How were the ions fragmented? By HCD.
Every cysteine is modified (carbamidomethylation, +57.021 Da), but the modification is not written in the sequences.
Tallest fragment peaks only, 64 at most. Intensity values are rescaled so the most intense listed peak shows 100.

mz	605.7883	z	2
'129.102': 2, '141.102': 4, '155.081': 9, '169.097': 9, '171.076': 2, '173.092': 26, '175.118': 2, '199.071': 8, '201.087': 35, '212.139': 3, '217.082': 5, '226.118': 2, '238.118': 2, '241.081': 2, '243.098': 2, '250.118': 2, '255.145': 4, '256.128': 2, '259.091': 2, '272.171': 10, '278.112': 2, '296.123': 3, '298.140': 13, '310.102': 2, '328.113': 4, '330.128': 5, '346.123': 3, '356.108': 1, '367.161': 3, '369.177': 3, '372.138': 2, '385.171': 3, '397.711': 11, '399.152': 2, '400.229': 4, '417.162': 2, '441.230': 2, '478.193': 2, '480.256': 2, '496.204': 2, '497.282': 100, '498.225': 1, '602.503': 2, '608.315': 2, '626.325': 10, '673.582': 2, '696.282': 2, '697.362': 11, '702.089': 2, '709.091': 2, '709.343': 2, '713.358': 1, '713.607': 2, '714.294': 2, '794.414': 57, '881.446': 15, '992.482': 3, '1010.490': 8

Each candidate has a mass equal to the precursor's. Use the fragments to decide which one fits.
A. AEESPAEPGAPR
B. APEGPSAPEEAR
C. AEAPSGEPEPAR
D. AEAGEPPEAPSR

The peptide is AEESPAEPGAPR (A).

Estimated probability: 99%
Fragment ions: 141.10 internal PA-CO; 155.08 internal PG; 169.10 internal PA; 173.09 a2+; 175.12 y1+; 199.07 internal ES-H2O; 201.09 b2+; 217.08 internal ES; 226.12 internal PGA; 238.12 internal SPA-H2O; 241.08 internal EE-H2O; 255.15 y2-NH3+; 256.13 internal SPA; 259.09 internal EE; 272.17 y2+; 298.14 internal PAE; 328.11 internal EES-H2O; 330.13 b3+; 346.12 internal EES; 385.17 internal ESPA; 397.71 y8++; 399.15 b4-H2O+; 400.23 y4+; 417.16 b4+; 441.23 y9++; 480.26 y5-NH3+; 496.20 b5-H2O+; 497.28 y5+; 608.32 y6-H2O+; 626.33 y6+; 696.28 b7-H2O+; 697.36 y7+; 714.29 b7+; 794.41 y8+; 881.45 y9+; 992.48 y10-H2O+; 1010.49 y10+